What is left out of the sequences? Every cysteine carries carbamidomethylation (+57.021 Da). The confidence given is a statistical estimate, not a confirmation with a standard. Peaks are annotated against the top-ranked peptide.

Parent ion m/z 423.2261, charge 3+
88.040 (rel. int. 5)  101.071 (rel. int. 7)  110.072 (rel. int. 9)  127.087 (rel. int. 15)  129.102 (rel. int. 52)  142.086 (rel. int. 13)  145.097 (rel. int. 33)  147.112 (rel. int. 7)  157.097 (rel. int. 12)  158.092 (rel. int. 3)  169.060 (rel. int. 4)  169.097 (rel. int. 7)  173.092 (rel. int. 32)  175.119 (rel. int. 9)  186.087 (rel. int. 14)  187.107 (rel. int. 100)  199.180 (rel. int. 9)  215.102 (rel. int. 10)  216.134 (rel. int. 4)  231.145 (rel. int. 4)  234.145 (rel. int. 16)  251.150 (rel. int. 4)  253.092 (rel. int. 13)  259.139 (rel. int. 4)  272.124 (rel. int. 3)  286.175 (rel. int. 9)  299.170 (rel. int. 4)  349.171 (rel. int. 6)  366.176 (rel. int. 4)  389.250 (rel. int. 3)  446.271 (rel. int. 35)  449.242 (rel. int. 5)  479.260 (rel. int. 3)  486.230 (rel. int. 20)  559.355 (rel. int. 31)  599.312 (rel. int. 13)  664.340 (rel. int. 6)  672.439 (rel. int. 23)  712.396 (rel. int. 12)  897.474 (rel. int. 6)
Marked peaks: a(1) = 88.040; Q immonium = 101.071; H immonium = 110.072; y(1)-H2O = 129.102; y(1) = 147.112; a(2) = 187.107; b(2) = 215.102; y(2)-H2O = 216.134; y(2) = 234.145; b(3) = 272.124; GQL internal = 299.170; y(3) = 349.171; LHD internal = 366.176; y(8)²⁺ = 449.242; LLHD internal = 479.260; y(4) = 486.230; y(5) = 599.312; y(6) = 712.396; y(8) = 897.474
Candidates, best first:
1. DVGVGQLLHDSK, probability 0.99
PTMs: none; Elemental formula: C54H90N16O19; Calculated monoisotopic mass: 1266.6568 Da; Precursor mass error: -0.3 ppm; Share of listed intensity explained: 50%; Protein match: Cytosolic non-specific dipeptidase (CNDP2, A0A671W6L7); Taxon: Sparus aurata

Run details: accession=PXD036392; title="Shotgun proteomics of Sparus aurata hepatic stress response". The material is from Sparus aurata. Experimental condition: material: liver; trial: overcrowding; time: 54 days. The digestion used trypsin. The data come from Q Exactive.